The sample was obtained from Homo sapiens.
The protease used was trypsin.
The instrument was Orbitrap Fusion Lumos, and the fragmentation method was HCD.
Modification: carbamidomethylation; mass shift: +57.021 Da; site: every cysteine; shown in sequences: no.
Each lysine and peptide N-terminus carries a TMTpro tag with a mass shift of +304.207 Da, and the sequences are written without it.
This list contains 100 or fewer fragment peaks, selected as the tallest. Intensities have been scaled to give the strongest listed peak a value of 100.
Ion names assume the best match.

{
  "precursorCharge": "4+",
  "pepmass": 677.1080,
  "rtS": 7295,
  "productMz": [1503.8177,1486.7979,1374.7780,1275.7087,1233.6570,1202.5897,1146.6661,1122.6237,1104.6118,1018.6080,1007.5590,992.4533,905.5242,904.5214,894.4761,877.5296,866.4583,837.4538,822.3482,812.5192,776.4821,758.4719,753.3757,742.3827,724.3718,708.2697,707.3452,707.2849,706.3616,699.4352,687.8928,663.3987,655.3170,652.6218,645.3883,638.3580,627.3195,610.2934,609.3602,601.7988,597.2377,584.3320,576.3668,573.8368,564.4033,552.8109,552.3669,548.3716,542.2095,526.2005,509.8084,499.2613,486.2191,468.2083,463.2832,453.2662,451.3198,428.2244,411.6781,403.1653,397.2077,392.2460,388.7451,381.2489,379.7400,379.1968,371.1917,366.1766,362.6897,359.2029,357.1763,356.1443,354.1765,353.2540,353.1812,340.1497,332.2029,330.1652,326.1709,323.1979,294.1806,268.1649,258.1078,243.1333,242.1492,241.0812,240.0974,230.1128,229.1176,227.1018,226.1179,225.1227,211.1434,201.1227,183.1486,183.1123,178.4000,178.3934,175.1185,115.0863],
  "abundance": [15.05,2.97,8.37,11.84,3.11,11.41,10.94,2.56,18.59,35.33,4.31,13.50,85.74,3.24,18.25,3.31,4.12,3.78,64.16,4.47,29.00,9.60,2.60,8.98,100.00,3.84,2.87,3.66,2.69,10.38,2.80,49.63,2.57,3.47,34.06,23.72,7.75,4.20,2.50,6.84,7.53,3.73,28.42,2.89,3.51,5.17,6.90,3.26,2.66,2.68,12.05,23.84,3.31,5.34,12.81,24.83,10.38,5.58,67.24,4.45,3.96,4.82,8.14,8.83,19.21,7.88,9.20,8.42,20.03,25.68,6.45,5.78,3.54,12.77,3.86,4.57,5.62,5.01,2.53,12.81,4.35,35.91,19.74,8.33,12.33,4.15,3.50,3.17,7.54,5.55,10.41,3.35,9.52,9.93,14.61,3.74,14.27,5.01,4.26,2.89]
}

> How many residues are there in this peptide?
Its length is 22 residues.

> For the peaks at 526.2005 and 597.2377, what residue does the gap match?
Measured gap 71.0372 versus residue mass 71.0371: a match to alanine (A).

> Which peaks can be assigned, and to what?
y1 = 175.1185, internal LS-H2O = 183.1123, internal PL-CO = 183.1486, internal LS = 201.1227, internal PL = 211.1434, internal LE-H2O = 225.1227, internal PQ = 226.1179, internal EP = 227.1018, internal EV = 229.1176, internal QE-CO = 230.1128, internal QE-H2O = 240.0974, internal LQ = 242.1492, internal LE = 243.1333, internal QE = 258.1078, internal PLG = 268.1649, internal VEP = 326.1709, internal SLE = 330.1652, internal ELQ-H2O = 353.1812, internal QEV = 357.1763, y3 = 359.2029, y7-H3PO4(2+) = 362.6897, internal ELQ = 371.1917, internal PLGL = 381.2489, b1 = 392.2460, internal EPLG = 397.2077, y7-NH3(2+) = 403.1653, y7(2+) = 411.6781, y4-H3PO4 = 428.2244, b2 = 463.2832, internal QEVE = 486.2191, y5-H3PO4 = 499.2613, y4 = 526.2005, a3 = 548.3716, y11-H3PO4(2+) = 552.8109, b3 = 576.3668, y5 = 597.2377, y11(2+) = 601.7988, y6-H3PO4 = 627.3195, b4-H2O = 645.3883, b4 = 663.3987, y6-H2O = 707.2849, y13-NH3(2+) = 707.3452, y6-NH3 = 708.2697, y7-H3PO4 = 724.3718, b5-H2O = 758.4719, b5 = 776.4821, y7 = 822.3482, y8-H3PO4 = 837.4538, a6 = 877.5296, y9-H3PO4 = 894.4761, b6 = 905.5242, y9 = 992.4533, y10-H3PO4 = 1007.5590, b7 = 1018.6080, y11-H3PO4 = 1104.6118, b8 = 1146.6661, y11 = 1202.5897, y12-H3PO4 = 1233.6570, b9 = 1275.7087, b10 = 1374.7780, b11-NH3 = 1486.7979, b11 = 1503.8177

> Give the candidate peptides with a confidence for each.
SALSLELQEVEPLGLPQAS[+79.9663]PSR, probability 99%

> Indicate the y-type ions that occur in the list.
y1, y3, y4, y5, y7, y9 and y11.

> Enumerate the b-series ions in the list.
b1, b2, b3, b4, b5, b6, b7, b8, b9, b10 and b11.